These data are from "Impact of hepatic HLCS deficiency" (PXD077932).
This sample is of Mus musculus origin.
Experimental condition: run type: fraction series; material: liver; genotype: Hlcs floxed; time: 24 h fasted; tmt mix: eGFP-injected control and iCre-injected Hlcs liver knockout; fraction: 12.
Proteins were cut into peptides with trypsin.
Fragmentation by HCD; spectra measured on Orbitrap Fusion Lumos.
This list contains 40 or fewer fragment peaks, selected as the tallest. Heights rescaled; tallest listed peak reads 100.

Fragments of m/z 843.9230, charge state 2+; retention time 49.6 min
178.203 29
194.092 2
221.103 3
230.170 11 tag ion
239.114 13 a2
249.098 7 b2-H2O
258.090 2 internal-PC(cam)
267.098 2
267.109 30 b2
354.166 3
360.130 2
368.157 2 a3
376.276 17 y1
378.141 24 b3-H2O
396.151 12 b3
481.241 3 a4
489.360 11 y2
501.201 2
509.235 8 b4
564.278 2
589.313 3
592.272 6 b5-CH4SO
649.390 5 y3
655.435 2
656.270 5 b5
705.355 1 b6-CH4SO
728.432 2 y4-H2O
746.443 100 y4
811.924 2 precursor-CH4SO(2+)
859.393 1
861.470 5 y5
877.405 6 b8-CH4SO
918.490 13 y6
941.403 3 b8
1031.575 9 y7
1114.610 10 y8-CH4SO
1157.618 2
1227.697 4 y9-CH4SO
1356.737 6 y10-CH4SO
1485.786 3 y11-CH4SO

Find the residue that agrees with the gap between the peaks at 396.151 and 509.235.
A gap of 113.084 fits leucine or isoleucine (L/I), residue mass 113.084.

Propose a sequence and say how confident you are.
1. HEELM(ox)LGDPC(cam)LK(tmt) 0.99